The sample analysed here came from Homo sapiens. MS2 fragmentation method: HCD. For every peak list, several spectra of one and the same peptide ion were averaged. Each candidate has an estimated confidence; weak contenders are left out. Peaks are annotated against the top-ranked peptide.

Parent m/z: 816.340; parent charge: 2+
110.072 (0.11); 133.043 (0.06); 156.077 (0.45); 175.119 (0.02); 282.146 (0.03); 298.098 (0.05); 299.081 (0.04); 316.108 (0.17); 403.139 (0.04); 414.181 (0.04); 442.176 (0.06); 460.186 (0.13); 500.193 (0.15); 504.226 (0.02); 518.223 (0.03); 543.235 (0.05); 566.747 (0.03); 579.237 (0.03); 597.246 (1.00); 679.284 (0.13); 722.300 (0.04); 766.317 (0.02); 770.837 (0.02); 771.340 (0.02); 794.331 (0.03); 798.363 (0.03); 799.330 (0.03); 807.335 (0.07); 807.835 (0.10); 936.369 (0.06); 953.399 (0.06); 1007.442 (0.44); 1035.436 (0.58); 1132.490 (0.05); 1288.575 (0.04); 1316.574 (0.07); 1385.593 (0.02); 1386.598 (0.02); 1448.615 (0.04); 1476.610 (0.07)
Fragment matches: y1 +H 156.077, y2 +C(+57.02) 316.108, y3 +S 403.139, y4 +P 500.193, y5 +P 597.246, y8 +PC(+57.02)V 953.399, y12^2 722.300, b6 679.284, b8 +PC(+57.02) 936.369, b9 +V 1035.436, b9^2 518.223, b10 +P 1132.490, b10^2 566.747, b12 +PS 1316.574, b13 +C(+57.02) 1476.610, y2-H2O 298.098, y5-H2O 579.237, a9 1007.442, a12 1288.575, a13 1448.615, prec-H2O^2 807.335, prec-NH3^2 807.835, internal-PPS 282.146, internal-PPSC(+57.02) 442.176, imm. H 110.072, imm. C(cam) 133.043
Hits:
* TSC(+57.02)SSRPC(+57.02)VPPSC(+57.02)H | 99%
Mods: carbamidomethylation on C3, carbamidomethylation on C8 and carbamidomethylation on C13 | Elemental formula: C63H102N22O23S3 | Calculated monoisotopic mass: 1630.6650 Da | Backbone bonds with an ion: 8 of 13 | Stretches of unproven order: T1-S2, C3-R6, P7-C8